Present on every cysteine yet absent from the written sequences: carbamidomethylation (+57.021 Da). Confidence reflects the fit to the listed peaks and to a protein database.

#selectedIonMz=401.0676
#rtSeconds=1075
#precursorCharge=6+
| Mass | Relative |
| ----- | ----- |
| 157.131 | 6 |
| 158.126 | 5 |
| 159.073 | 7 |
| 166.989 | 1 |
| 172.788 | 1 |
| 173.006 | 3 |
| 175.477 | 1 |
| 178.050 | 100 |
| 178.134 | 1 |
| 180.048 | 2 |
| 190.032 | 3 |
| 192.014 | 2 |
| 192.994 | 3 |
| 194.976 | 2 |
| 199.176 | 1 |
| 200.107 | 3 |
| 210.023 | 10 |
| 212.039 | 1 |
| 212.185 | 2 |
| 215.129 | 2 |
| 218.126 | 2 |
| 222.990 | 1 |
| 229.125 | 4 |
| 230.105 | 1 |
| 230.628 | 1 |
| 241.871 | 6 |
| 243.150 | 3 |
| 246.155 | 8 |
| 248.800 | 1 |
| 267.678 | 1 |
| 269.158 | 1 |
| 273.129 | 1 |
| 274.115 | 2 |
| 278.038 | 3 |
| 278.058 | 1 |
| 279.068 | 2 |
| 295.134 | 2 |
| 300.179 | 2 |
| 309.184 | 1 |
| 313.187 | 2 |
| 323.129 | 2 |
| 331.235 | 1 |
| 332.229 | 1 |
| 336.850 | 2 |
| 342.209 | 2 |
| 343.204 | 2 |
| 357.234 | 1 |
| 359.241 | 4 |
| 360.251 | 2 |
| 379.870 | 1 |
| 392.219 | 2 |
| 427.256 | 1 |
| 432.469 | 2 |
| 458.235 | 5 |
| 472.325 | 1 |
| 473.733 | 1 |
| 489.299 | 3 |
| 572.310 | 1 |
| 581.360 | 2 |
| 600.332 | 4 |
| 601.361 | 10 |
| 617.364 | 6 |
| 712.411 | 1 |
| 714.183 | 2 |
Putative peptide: ALSANVRRLHTALNLLLSGPER
ID confidence: 0.60
Precursor neutral mass: 2400.362 Da
Labelled peaks:
157.131 → a2
343.204 → b4
458.235 → y4
601.361 → b11-H2O^2+
712.411 → b7

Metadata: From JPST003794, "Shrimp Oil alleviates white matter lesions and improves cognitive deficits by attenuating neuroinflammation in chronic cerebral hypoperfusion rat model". Recorded for this sample: organism: Rattus norvegicus; material: brain; group: V. The sample was digested using trypsin.